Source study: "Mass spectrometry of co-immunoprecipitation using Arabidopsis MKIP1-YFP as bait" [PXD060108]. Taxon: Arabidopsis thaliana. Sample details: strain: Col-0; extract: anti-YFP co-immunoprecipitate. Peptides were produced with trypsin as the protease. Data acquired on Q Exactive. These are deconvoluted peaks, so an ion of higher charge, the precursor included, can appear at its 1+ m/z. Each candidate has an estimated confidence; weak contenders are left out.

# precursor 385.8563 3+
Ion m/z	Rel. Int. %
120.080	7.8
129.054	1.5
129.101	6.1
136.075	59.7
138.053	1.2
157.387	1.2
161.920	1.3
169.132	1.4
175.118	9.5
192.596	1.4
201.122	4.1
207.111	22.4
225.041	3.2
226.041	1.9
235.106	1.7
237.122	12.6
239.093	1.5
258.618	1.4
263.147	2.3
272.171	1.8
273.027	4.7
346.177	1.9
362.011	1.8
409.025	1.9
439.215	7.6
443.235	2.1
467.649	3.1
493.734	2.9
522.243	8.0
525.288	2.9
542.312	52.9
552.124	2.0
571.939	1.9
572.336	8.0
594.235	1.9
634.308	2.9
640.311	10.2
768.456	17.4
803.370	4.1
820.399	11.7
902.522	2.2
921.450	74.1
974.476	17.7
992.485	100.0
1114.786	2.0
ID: YATYDNRPR
Probability correct: 99%
Modifications: none | Formula: C50H74N16O16 | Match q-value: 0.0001 | Observed mass: 1154.547 Da | Order not fixed by the main ion series: Y4-D5, N6-R7
Marked peaks:
175.118  y1+
272.171  y2+
542.312  y4+
820.399  y6+
921.450  y7+
992.485  y8+
235.106  b2+
525.288  y4-NH3+
263.147  y4-NH3++
640.311  y5-NH3+
803.370  y6-NH3+
974.476  y8-H2O+
207.111  a2+
136.075  Y immonium